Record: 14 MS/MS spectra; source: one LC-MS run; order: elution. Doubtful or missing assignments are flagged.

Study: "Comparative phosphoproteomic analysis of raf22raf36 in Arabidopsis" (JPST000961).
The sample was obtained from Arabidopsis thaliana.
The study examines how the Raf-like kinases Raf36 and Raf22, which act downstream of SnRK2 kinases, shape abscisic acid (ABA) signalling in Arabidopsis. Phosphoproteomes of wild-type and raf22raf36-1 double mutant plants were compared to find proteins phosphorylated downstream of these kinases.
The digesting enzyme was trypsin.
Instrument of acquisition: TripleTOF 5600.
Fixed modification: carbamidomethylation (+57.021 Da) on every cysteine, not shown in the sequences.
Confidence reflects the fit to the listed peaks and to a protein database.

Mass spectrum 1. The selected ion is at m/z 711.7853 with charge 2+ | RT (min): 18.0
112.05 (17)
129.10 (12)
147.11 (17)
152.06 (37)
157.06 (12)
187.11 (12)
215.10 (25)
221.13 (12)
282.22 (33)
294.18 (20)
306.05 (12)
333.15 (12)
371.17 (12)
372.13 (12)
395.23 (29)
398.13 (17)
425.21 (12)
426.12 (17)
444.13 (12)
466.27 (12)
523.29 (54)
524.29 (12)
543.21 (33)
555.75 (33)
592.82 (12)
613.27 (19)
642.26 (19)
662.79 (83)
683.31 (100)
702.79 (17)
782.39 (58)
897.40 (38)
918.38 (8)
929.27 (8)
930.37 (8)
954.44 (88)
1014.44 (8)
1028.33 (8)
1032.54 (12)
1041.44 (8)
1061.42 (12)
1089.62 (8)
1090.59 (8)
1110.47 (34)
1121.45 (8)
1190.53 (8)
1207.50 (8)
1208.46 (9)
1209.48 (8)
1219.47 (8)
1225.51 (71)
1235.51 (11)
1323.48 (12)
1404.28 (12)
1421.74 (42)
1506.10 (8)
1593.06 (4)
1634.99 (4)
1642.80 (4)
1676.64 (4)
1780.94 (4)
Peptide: VDSS(+79.97)GDVCGATFK (fair); or VDS(+79.97)SGDVCGATFK (speculative)
The peaks do not settle the modification site.
Explained peaks for the first candidate: 129.10: y1-H2O; 147.11: y1; 187.11: a2; 215.10: b2; 294.18: y2; 395.23: y3; 466.27: y4; 523.29: y5; 543.21: b6-H3PO4; 555.75: y11-H3PO4++; 613.27: y12-H3PO4++; 642.26: b7-H3PO4; 662.79: p-H3PO4++; 683.31: y6; 782.39: y7; 897.40: y8; 930.37: b10-H3PO4; 954.44: y9; 1028.33: b10; 1110.47: y11-H3PO4; 1121.45: y10; 1208.46: y11; 1225.51: y12-H3PO4; 1323.48: y12

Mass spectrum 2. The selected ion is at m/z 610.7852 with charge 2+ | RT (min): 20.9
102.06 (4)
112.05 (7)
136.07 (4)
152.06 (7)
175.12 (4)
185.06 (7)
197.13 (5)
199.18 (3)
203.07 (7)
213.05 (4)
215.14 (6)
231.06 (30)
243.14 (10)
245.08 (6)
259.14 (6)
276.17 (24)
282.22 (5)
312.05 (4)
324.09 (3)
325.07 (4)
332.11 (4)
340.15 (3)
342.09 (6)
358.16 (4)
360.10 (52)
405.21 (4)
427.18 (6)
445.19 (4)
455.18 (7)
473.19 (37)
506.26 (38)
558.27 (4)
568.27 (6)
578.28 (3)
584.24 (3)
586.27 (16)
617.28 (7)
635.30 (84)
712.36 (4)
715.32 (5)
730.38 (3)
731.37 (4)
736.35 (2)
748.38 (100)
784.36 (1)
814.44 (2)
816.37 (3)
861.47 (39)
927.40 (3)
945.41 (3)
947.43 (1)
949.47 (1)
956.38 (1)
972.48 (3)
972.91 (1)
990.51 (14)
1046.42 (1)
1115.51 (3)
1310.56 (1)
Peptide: DDELLETETR (firm)
Modified residues: none
Monoisotopic mass: 1219.5568 Da
Share of listed intensity explained: 86%
Explained peaks: 102.06: imm(E); 175.12: y1; 203.07: a2; 213.05: b2-H2O; 215.14: int. EL-CO; 231.06: b2; 243.14: int. EL; 259.14: y2-NH3; 276.17: y2; 332.11: a3; 340.15: int. DEL-H2O; 342.09: b3-H2O; 358.16: int. DEL; 360.10: b3; 405.21: y3; 445.19: a4; 455.18: b4-H2O; 473.19: b4; 506.26: y4; 568.27: b5-H2O; 586.27: b5; 617.28: y5-H2O; 635.30: y5; 715.32: b6; 730.38: y6-H2O; 731.37: y6-NH3; 748.38: y6; 816.37: b7; 861.47: y7; 927.40: b8-H2O; 945.41: b8; 972.48: y8-H2O; 990.51: y8

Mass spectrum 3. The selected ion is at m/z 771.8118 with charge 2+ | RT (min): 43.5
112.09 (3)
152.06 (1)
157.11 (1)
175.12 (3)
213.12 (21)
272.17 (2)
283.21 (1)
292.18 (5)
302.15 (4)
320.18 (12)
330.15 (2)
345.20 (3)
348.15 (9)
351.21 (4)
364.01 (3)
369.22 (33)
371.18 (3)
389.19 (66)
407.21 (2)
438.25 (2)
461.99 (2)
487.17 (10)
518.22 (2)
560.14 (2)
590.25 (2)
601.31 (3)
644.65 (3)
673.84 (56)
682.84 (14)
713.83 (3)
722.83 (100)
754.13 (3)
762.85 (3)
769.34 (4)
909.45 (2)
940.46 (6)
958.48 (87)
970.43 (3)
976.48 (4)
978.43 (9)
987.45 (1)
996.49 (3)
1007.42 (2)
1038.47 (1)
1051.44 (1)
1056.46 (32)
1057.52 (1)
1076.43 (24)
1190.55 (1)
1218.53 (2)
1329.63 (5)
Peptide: RYS(+79.97)PPYYS(+79.97)PPR (firm)
Modified residues: phosphorylation on S3 and phosphorylation on S8
Monoisotopic mass: 1541.6105 Da
Share of listed intensity explained: 68%
Explained peaks: 112.09: imm(R-NH3); 175.12: y1; 272.17: y2; 292.18: a2; 320.18: b2; 369.22: y3; 389.19: b3-H3PO4; 438.25: y4-H3PO4; 487.17: b3; 518.22: y4-H2O; 601.31: y5-H3PO4; 722.83: p-H3PO4++; 909.45: b7-H3PO4; 958.48: y8-H3PO4; 1007.42: b7; 1038.47: y8-H2O; 1056.46: y8; 1076.43: b8-H3PO4

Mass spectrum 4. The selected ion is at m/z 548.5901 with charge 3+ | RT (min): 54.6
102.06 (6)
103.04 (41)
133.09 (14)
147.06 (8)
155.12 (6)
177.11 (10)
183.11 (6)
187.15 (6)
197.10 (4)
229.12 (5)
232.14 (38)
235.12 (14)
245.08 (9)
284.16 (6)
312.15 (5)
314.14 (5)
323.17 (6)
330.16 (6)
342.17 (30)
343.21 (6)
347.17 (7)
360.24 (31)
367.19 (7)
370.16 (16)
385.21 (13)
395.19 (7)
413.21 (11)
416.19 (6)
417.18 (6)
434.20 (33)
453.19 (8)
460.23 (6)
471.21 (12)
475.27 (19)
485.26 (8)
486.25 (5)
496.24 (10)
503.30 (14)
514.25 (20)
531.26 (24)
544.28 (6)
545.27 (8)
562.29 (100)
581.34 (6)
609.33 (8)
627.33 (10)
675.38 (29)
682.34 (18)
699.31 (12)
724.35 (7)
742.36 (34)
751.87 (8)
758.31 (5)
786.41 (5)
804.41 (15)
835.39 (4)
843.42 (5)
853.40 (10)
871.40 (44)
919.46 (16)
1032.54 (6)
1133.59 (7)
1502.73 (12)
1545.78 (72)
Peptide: T(+79.97)VTETIDEISDGRK (good)
Modified residues: phosphorylation on T1
Monoisotopic mass: 1642.7451 Da
Share of listed intensity explained: 45%
Explained peaks: 102.06: imm(E); 183.11: b2-H3PO4; 229.12: int. ID; 245.08: int. DE; 284.16: b3-H3PO4; 343.21: y3-NH3; 360.24: y3; 413.21: b4-H3PO4; 460.23: y8++; 475.27: y4; 514.25: b5-H3PO4; 544.28: y5-H2O; 545.27: y5-NH3; 562.29: y5; 627.33: b6-H3PO4; 675.38: y6; 682.34: y12++; 742.36: b7-H3PO4; 786.41: y7-H2O; 804.41: y7; 871.40: b8-H3PO4; 919.46: y8; 1032.54: y9; 1133.59: y10

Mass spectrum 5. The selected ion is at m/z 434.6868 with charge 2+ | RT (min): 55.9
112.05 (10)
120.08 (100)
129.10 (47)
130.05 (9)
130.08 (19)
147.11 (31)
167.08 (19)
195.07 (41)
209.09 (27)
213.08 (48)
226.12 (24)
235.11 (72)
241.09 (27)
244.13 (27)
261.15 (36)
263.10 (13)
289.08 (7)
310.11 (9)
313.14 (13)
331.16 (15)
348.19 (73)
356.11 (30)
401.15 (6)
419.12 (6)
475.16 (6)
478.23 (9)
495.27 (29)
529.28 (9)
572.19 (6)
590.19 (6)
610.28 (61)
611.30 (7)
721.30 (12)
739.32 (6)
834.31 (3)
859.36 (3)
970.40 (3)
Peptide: EEDFSNK (firm)
Modified residues: none
Monoisotopic mass: 867.3610 Da
Share of listed intensity explained: 54%
Explained peaks: 120.08: imm(F); 147.11: y1; 235.11: int. FS; 244.13: y2-NH3; 261.15: y2; 331.16: y3-NH3; 348.19: y3; 356.11: b3-H2O; 478.23: y4-NH3; 610.28: y5; 721.30: y6-H2O; 739.32: y6

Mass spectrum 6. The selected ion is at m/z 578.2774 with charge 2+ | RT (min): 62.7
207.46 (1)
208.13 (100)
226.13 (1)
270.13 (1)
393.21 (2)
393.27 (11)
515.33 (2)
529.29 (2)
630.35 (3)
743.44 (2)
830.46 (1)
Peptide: S(+79.97)ASSLDLNLR (tentative); or SAS(+79.97)SLDLNLR (speculative); or SASS(+79.97)LDLNLR (speculative)
The peaks do not settle the modification site.
Explained peaks for the first candidate: 515.33: y4; 529.29: p-H3PO4++; 630.35: y5; 743.44: y6; 830.46: y7

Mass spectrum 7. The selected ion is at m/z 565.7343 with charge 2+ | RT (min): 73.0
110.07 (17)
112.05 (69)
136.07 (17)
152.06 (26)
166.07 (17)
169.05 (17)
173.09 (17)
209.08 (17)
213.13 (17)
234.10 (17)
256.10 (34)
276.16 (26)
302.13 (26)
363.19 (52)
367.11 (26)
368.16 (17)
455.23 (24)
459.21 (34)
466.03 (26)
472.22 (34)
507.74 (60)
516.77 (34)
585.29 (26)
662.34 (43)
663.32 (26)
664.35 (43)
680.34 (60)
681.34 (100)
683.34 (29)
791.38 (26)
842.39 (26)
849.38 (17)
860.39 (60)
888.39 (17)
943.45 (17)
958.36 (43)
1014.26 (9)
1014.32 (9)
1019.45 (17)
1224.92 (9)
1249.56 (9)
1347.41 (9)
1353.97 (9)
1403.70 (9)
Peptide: ATS(+79.97)EGEISEK (good)
Modified residues: phosphorylation on S3
Monoisotopic mass: 1129.4540 Da
Share of listed intensity explained: 16%
Explained peaks: 173.09: b2; 363.19: y3; 662.34: y6; 791.38: y7; 860.39: y8-H3PO4

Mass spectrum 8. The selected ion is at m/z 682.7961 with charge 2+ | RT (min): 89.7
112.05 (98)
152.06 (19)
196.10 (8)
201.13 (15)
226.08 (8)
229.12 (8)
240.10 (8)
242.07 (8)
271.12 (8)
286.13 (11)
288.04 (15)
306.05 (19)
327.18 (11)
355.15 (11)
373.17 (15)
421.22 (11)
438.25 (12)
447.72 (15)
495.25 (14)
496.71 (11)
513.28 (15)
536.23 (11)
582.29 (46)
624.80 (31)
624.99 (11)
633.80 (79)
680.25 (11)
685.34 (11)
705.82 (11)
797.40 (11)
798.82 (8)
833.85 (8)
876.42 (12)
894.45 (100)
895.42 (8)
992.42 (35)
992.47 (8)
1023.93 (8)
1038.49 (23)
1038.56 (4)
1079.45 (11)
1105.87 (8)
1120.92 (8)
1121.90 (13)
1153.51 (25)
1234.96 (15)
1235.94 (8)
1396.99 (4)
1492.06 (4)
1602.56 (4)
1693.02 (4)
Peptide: LDGSPNTS(+79.97)GPPSR (good); or LDGSPNTSGPPS(+79.97)R (speculative)
The peaks do not settle the modification site.
Modified residues: phosphorylation on S8
Monoisotopic mass: 1363.5769 Da
Share of listed intensity explained: 48%
Explained peaks for the first candidate: 201.13: a2; 229.12: b2; 355.15: b4-H2O; 373.17: b4; 447.72: y9-H3PO4++; 496.71: y9++; 513.28: y5; 582.29: y6-H3PO4; 633.80: p-H3PO4++; 797.40: y8-H3PO4; 894.45: y9-H3PO4; 992.42: y9; 1038.49: y11-H3PO4; 1079.45: y10; 1153.51: y12-H3PO4

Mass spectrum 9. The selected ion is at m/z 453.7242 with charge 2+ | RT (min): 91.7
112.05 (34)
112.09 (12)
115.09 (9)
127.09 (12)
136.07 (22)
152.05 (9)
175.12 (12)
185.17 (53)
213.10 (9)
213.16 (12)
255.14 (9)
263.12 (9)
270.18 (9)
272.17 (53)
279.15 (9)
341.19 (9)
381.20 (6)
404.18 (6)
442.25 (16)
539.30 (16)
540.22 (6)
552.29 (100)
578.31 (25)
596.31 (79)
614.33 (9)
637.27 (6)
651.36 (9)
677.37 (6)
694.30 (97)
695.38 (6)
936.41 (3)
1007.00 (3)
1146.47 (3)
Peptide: LVGPTS(+79.97)PR (firm)
Modified residues: phosphorylation on S6
Monoisotopic mass: 905.4372 Da
Share of listed intensity explained: 58%
Explained peaks: 112.09: imm(R-NH3); 175.12: y1; 185.17: a2; 213.16: b2; 255.14: y2-NH3; 270.18: b3; 272.17: y2; 341.19: y3-H3PO4; 442.25: y4-H3PO4; 539.30: y5-H3PO4; 540.22: y4; 596.31: y6-H3PO4; 637.27: y5; 694.30: y6; 695.38: y7-H3PO4

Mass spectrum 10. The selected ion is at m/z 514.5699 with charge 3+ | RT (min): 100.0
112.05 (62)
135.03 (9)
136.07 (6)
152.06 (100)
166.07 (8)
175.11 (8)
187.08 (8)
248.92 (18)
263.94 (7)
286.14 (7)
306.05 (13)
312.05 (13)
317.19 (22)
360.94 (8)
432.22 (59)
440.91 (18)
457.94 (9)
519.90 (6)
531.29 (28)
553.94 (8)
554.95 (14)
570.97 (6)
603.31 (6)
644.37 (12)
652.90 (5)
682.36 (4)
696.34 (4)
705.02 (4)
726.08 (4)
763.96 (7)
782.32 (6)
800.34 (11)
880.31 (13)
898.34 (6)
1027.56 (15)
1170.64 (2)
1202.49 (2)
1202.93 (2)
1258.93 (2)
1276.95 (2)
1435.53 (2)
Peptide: EGTKGSS(+79.97)GNLVDAAR (tentative); or EGTKGS(+79.97)SGNLVDAAR (speculative); or EGT(+79.97)KGSSGNLVDAAR (speculative)
The peaks do not settle the modification site.
Explained peaks for the first candidate: 286.14: int. VDA; 317.19: y3; 432.22: y4; 531.29: y5; 644.37: y6; 898.34: b9

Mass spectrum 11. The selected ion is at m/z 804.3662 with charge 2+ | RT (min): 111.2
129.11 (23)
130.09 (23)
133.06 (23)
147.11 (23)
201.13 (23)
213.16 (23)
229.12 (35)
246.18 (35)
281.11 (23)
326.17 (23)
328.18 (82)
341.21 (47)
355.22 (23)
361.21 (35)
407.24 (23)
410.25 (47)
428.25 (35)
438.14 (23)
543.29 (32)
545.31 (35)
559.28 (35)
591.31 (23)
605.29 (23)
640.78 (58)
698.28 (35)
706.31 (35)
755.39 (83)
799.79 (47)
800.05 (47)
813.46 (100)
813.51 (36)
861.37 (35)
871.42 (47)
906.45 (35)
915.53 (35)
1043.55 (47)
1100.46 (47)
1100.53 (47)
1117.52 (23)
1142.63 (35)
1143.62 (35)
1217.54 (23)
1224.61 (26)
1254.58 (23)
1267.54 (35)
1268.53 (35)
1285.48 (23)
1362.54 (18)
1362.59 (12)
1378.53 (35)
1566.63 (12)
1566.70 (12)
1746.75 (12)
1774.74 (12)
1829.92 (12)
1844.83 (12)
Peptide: LVQSPNS(+79.97)FFM(+15.99)DVK (good); or LVQS(+79.97)PNSFFM(+15.99)DVK (speculative)
The peaks do not settle the modification site.
Modified residues: phosphorylation on S7 and oxidation on M10
Monoisotopic mass: 1606.7102 Da
Share of listed intensity explained: 22%
Explained peaks for the first candidate: 130.09: y1-NH3; 213.16: b2; 246.18: y2; 341.21: b3; 361.21: y3; 428.25: b4; 591.31: y5-CH4SO; 698.28: y11++; 871.42: y7-H3PO4; 1100.46: b9; 1362.54: b11; 1378.53: y11-NH3

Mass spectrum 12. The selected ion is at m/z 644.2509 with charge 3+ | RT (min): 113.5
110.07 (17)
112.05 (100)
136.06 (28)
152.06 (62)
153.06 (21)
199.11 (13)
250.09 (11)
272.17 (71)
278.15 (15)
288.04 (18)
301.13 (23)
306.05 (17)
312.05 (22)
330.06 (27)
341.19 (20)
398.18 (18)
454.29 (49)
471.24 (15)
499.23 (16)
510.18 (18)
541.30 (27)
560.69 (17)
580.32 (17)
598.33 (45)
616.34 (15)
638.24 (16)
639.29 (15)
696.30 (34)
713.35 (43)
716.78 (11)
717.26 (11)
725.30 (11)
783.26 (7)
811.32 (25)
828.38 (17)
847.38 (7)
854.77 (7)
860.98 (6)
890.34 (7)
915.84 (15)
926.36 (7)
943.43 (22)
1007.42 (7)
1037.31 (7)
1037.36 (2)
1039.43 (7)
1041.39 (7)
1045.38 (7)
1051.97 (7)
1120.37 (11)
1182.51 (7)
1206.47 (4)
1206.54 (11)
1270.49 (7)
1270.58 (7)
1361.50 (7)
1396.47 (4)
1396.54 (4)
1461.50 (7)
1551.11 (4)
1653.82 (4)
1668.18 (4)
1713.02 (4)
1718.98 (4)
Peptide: TPYHPM(+15.99)M(+15.99)DDDGSLS(+79.97)PR (firm)
Modified residues: oxidation on M6, oxidation on M7 and phosphorylation on S14
Monoisotopic mass: 1929.7274 Da
Share of listed intensity explained: 42%
Explained peaks: 110.07: imm(H); 199.11: b2; 272.17: y2; 341.19: y3-H3PO4; 398.18: int. PYH; 454.29: y4-H3PO4; 499.23: b4; 541.30: y5-H3PO4; 598.33: y6-H3PO4; 638.24: p-H2O+++; 639.29: y5; 696.30: y6; 713.35: y7-H3PO4; 725.30: b6-H2O; 828.38: y8-H3PO4; 890.34: b7; 926.36: y8; 943.43: y9-H3PO4; 1041.39: y9; 1361.50: b12-H2O

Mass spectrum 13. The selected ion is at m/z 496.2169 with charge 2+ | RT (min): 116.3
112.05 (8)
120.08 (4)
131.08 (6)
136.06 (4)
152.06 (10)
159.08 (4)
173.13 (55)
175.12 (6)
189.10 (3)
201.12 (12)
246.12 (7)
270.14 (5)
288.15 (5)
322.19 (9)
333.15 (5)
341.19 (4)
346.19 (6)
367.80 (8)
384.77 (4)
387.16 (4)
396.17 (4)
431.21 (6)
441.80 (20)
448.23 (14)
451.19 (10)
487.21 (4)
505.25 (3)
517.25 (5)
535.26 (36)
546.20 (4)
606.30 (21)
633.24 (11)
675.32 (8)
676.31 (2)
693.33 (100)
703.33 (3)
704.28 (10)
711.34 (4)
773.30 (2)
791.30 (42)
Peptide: SLSASGS(+79.97)FR (firm)
Modified residues: phosphorylation on S7
Monoisotopic mass: 990.4172 Da
Share of listed intensity explained: 75%
Explained peaks: 120.08: imm(F); 131.08: int. SA-CO; 159.08: int. SA; 173.13: a2; 175.12: y1; 201.12: b2; 270.14: b3-H2O; 288.15: b3; 322.19: y2; 341.19: b4-H2O; 387.16: y7-H2O++; 448.23: y4-H3PO4; 487.21: p-H2O++; 535.26: y5-H3PO4; 546.20: y4; 606.30: y6-H3PO4; 633.24: y5; 693.33: y7-H3PO4; 704.28: y6; 773.30: y7-H2O; 791.30: y7

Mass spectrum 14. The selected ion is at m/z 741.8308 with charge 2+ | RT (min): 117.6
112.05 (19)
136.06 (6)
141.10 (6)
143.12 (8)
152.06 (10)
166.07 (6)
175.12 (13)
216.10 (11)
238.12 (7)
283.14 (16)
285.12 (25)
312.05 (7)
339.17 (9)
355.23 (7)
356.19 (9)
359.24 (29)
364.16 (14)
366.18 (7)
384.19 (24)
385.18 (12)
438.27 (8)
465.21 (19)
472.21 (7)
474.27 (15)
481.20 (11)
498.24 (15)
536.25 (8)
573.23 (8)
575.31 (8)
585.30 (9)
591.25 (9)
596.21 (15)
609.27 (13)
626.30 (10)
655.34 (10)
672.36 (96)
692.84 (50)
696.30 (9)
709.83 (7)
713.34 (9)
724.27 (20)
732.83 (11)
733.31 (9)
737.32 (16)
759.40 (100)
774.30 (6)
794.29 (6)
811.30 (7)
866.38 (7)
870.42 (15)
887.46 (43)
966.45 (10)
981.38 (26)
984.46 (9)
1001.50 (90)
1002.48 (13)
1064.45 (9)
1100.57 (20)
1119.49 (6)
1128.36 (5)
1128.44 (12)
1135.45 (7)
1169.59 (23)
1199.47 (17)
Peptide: TNS(+79.97)VNQSPTDAIR (firm)
Modified residues: phosphorylation on S3
Monoisotopic mass: 1481.6512 Da
Share of listed intensity explained: 62%
Explained peaks: 175.12: y1; 216.10: b2; 285.12: b3-H3PO4; 359.24: y3; 384.19: b4-H3PO4; 474.27: y4; 498.24: b5-H3PO4; 575.31: y5; 585.30: y11-H3PO4++; 596.21: b5; 626.30: b6-H3PO4; 655.34: y6-NH3; 672.36: y6; 692.84: p-H3PO4++; 724.27: b6; 732.83: p-H2O++; 733.31: p-NH3++; 759.40: y7; 811.30: b7; 870.42: y8-NH3; 887.46: y8; 1001.50: y9; 1100.57: y10; 1169.59: y11-H3PO4
Probable second peptide in the scan: GILAM(+15.99)DESNATCGK (2+), giving 364.16: y3; 536.25: y5; 737.32: y7; 1128.44: y10